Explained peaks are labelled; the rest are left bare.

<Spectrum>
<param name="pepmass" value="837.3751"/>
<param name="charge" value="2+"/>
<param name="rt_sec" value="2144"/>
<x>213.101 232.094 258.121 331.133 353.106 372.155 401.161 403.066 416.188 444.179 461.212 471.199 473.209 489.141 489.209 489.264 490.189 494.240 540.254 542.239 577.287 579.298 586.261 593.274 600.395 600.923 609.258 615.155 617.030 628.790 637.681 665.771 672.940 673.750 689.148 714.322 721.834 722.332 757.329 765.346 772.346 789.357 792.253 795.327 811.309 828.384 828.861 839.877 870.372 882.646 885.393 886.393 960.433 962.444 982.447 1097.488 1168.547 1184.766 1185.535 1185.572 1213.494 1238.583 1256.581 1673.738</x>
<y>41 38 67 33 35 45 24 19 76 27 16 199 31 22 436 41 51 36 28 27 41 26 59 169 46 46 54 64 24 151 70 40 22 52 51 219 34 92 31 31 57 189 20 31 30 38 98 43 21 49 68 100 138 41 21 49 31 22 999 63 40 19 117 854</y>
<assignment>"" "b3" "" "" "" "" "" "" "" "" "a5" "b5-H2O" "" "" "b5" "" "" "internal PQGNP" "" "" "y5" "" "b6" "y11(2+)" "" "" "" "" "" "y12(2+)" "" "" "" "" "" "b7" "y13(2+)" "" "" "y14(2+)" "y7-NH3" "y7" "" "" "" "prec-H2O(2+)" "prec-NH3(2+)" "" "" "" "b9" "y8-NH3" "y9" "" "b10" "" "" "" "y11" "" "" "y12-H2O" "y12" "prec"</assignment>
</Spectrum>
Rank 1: SGSWAPQGNPDDSIDK (very strong, 99%)
PTMs: none | Formula: C70H104N20O28 | Monoisotopic mass: 1672.7329 Da | Share of listed intensity explained: 72% | Taxon: Flavobacterium johnsoniae | Neutral mass: 1672.736 Da | Order taken from the database: S1-G2, G8-N9, D12-K16

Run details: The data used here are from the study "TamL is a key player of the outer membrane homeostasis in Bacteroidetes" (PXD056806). The specimen is from Flavobacterium johnsoniae. Recorded for this sample: medium: CYE medium. The sample was digested using trypsin. Data acquired on timsTOF Pro.